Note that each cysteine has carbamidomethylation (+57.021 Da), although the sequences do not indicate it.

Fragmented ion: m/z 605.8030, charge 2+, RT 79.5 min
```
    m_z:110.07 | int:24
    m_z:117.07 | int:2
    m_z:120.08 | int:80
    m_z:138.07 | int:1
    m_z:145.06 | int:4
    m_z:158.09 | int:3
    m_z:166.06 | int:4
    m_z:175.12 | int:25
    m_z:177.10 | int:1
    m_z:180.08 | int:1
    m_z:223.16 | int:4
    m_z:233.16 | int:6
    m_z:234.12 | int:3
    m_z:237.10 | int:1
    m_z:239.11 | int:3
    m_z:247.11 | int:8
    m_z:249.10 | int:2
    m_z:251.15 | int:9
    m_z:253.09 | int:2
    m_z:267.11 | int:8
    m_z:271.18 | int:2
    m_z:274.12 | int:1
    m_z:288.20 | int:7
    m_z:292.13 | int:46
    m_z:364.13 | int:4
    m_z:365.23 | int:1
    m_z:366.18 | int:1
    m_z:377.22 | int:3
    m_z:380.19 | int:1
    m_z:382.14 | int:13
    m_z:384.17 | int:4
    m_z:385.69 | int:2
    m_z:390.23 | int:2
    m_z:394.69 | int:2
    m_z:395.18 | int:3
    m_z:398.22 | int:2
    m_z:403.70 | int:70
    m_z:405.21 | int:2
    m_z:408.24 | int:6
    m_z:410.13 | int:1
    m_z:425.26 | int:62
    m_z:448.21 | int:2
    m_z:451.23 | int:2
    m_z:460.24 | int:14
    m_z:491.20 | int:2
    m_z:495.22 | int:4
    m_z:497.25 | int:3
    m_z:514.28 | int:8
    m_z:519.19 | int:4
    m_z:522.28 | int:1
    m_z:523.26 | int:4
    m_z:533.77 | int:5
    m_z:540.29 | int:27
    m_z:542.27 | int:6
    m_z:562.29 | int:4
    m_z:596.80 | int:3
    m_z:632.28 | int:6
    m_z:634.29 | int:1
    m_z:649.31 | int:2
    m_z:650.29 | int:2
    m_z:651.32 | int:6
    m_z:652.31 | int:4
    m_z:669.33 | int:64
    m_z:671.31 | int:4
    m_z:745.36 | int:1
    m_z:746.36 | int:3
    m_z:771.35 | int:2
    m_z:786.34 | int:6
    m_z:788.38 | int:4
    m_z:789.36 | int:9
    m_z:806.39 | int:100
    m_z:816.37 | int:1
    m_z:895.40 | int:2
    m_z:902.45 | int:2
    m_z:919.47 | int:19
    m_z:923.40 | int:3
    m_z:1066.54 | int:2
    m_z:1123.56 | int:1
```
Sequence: SGFIHEDHLR (secure, 99%)
PTMs: none
Calculated monoisotopic mass: 1209.5891 Da
Cleavages seen: 9 of 9
Protein match: Myosin regulatory light polypeptide 9 (MYL9, P24844)
Protein positions: 115-124
Protein's organism: Homo sapiens
Order not fixed by the main ion series: none
Annotation: y1 +R 175.12, y2 +L 288.20, y3 +H 425.26, y4 +D 540.29, y5 +E 669.33, y6 +H 806.39, y6 2+ 403.70, y7 +I 919.47, y7 2+ 460.24, y8 +F 1066.54, y8 2+ 533.77, y9 +G 1123.56, y9 2+ 562.29, b2 +SG 145.06, b3 +F 292.13, b4 +I 405.21, b5 +H 542.27, b6 +E 671.31, b7 +D 786.34, b8 +H 923.40, y1-NH3 158.09, y2-NH3 271.18, y3-NH3 408.24, y4-H2O 522.28, y4-NH3 523.26, y5-H2O 651.32, y5-NH3 652.31, y6-H2O 788.38, y6-NH3 789.36, y6-H2O 2+ 394.69, y6-NH3 2+ 395.18, y7-NH3 902.45, y7-H2O 2+ 451.23, b3-H2O 274.12, a2 117.07, a4 377.22, a5 514.28, a8 895.40, precursor-H2O 2+ 596.80, int. IH-CO 223.16, int. HE-CO 239.11, int. HE-H2O 249.10, int. IH 251.15, int. DH 253.09, int. HE 267.11, int. HED-H2O 364.13, int. DHL 366.18, int. IHE 380.19, int. HED 382.14, int. FIH 398.22, int. IHED 495.22, int. HEDH 519.19, H immonium 110.07, F immonium 120.08

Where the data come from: Organism(s): Homo sapiens. Sample conditions: clinical group: histologically normal; time: adult; material: urinary bladder; extract: basic reversed-phase peptide fractionation; method: basic reversed-phase fractionation, LTQ Orbitrap Elite; fraction: 07. These are HCD spectra.